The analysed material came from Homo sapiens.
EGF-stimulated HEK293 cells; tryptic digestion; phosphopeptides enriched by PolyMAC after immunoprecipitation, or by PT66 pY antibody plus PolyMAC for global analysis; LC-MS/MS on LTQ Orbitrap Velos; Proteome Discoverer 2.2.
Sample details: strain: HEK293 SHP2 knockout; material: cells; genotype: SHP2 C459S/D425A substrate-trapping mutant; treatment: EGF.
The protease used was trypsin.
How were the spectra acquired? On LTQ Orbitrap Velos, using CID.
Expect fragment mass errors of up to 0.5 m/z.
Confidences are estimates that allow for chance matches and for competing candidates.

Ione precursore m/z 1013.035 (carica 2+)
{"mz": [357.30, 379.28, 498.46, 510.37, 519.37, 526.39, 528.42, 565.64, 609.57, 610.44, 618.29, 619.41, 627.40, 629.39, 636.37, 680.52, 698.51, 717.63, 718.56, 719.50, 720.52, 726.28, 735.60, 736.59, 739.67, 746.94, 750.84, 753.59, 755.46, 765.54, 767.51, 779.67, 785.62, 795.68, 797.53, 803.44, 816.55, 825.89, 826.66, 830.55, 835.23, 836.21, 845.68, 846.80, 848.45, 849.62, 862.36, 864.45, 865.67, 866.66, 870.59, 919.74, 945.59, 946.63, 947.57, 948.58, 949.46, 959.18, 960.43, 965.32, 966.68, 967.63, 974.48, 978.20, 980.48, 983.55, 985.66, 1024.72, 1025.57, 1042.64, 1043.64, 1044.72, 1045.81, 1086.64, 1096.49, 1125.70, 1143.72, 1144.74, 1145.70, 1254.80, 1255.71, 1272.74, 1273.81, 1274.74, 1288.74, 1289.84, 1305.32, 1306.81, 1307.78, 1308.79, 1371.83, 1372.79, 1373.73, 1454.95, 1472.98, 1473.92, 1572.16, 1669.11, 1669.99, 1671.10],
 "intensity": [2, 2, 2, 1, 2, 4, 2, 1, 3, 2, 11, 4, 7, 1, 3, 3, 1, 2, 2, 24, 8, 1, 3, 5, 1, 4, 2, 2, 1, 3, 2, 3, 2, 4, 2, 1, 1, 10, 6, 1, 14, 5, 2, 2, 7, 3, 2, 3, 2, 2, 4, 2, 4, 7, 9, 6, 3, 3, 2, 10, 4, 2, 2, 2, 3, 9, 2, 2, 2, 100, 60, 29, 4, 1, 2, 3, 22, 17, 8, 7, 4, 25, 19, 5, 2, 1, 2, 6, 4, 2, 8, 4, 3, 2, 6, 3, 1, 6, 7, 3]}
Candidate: VSVAPVTVETPPEPGATAFR [confident]
Elemental formula: C91H145N23O29 | Calculated monoisotopic mass: 2024.0579 Da | Explained intensity: 61% | Backbone bonds with an ion: 10 of 19 | Measured neutral mass: 2024.055 Da | Termini: one end was not made by the enzyme
Ion assignments: 1042.64 [y10] | 1043.64 [y10 iso1] | 1272.74 [y12] | 719.50 [y7] | 1143.72 [y11] | 1273.81 [y12 iso1] | 1144.74 [y11 iso1] | 835.23 [y16 2+] | 983.55 [b10] | 1371.83 [y13] | 720.52 [y7 iso1] | 1254.80 [y12-H2O] | 1669.99 [y16 iso1] | 848.45 [y8] | 1472.98 [y14] | 1306.81 [b13] | 1669.11 [y16] | 945.59 [y9] | 1372.79 [y13 iso1] | 1307.78 [b13 iso1] | 870.59 [y17 2+] | 849.62 [y8 iso1] | 1125.70 [y11-H2O] | 735.60 [b8-H2O] | 1473.92 [y14 iso1] | 753.59 [b8] | 1025.57 [y10-NH3]